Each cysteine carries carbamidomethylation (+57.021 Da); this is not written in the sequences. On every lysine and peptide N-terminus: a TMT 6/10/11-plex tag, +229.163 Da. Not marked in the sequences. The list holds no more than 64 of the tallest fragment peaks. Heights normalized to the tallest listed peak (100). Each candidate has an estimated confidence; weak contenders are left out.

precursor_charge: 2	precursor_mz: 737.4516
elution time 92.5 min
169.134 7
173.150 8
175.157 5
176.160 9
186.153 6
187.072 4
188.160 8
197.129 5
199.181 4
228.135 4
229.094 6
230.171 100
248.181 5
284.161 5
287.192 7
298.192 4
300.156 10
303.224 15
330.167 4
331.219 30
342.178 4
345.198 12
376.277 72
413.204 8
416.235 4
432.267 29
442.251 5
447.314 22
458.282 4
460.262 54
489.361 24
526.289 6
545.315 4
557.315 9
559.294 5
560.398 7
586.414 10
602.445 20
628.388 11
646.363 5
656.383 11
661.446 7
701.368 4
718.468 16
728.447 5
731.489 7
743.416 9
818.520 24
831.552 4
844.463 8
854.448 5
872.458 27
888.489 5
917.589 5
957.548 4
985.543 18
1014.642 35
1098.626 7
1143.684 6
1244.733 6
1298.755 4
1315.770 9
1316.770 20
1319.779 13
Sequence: TEPVSELLK
Match confidence: very high, 99%
Lower-ranked matches: none in contention
Modifications: only the fixed ones; Formula: C61[13C]8H118N12[15N]2O20; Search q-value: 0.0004; From protein: Cathepsin D (Ctsd, P18242); Residues: 64-72; Protein's organism: Mus musculus; Neutral mass: 1472.889 Da; Cleavage: one end was not made by the enzyme
Fragment ions: int(PV-28) 169.134; int(PV) 197.129; tag ion 230.171; int(PVS) 284.161; a1 303.224; int(SEL) 330.167; b1 331.219; y1 376.277; int(EPVS) 413.204; a2 432.267; b2-18 442.251; b2 460.262; y2 489.361; int(PVSEL) 526.289; b3 557.315; y3 602.445; a4 628.388; b4 656.383; precursor-18(2+) 728.447; y4 731.489; b5 743.416; y5 818.520; a6 844.463; b6-18 854.448; b6 872.458; y6 917.589; a7 957.548; b7 985.543; y7 1014.642; b8 1098.626; y8 1143.684

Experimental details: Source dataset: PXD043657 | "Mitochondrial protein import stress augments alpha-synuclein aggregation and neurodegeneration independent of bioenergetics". Sample source (organism): Mus musculus. Sample conditions: material: spinal cord, Triton X-100 insoluble fraction; extract: 0.5% Triton X-100 insoluble fraction. The peptides come from proteins digested with trypsin. Acquired on Orbitrap Fusion Lumos.